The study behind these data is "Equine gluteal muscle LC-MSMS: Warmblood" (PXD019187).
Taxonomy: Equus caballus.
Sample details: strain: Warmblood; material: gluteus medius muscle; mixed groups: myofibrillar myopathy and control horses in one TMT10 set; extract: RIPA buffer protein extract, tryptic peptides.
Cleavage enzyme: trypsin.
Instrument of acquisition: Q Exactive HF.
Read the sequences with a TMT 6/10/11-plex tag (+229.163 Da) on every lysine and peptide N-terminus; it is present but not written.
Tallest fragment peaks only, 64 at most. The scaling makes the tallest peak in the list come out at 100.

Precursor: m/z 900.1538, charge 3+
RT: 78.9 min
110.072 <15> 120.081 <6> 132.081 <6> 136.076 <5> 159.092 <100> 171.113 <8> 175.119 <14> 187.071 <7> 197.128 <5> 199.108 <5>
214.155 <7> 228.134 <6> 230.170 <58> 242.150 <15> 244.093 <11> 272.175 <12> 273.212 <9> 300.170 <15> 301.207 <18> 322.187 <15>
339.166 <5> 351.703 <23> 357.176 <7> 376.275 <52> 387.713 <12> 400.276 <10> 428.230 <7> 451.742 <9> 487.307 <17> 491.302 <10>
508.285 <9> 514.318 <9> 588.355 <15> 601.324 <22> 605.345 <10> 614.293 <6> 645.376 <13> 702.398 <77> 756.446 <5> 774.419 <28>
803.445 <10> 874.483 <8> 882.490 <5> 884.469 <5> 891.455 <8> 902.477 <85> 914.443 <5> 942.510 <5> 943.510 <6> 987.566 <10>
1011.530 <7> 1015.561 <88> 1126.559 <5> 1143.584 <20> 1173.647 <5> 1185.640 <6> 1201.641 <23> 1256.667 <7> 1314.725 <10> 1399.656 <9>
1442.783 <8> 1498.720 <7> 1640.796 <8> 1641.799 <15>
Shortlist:
1. TGVTGEQIWLQINEPTPNDK (prob. 99%)
Modifications: only the fixed ones; Share of listed intensity explained: 77%; From protein: Myomesin-1 (MYOM1, A0A9L0SLX0); Species: Equus caballus
Ions assigned:
110.072 <15>[n/a] 120.081 <6>[n/a] 132.081 <6>[n/a] 136.076 <5>[n/a] 159.092 <100>[immonium W] 171.113 <8>[int. PT-CO] 175.119 <14>[n/a] 187.071 <7>[int. GE] 197.128 <5>[n/a] 199.108 <5>[int. PT]
214.155 <7>[int. QI-CO] 228.134 <6>[int. IN] 230.170 <58>[intact tag] 242.150 <15>[int. QI] 244.093 <11>[int. NE] 272.175 <12>[int. IW-CO] 273.212 <9>[n/a] 300.170 <15>[int. IW] 301.207 <18>[n/a] 322.187 <15>[n/a]
339.166 <5>[int. INE-H2O] 351.703 <23>[y4^2] 357.176 <7>[int. INE] 376.275 <52>[y1] 387.713 <12>[n/a] 400.276 <10>[n/a] 428.230 <7>[int. QIW] 451.742 <9>[n/a] 487.307 <17>[b3] 491.302 <10>[y2]
508.285 <9>[n/a] 514.318 <9>[n/a] 588.355 <15>[b4] 601.324 <22>[n/a] 605.345 <10>[y3] 614.293 <6>[n/a] 645.376 <13>[b5] 702.398 <77>[y4] 756.446 <5>[n/a] 774.419 <28>[b6]
803.445 <10>[y5] 874.483 <8>[a7] 882.490 <5>[y6-H2O] 884.469 <5>[b7-H2O] 891.455 <8>[n/a] 902.477 <85>[b7] 914.443 <5>[n/a] 942.510 <5>[n/a] 943.510 <6>[n/a] 987.566 <10>[a8]
1011.530 <7>[y7-H2O] 1015.561 <88>[b8] 1126.559 <5>[y8-NH3] 1143.584 <20>[y8] 1173.647 <5>[a9] 1185.640 <6>[n/a] 1201.641 <23>[b9] 1256.667 <7>[y9] 1314.725 <10>[b10] 1399.656 <9>[n/a]
1442.783 <8>[b11] 1498.720 <7>[n/a] 1640.796 <8>[n/a] 1641.799 <15>[n/a]
Likely co-fragmented peptide: AVNLEEGIEYEFR [z=2] - y1 175.12, y2 322.19, b2 400.28, b3 514.32, y4 614.29, b5 756.45, b7 942.51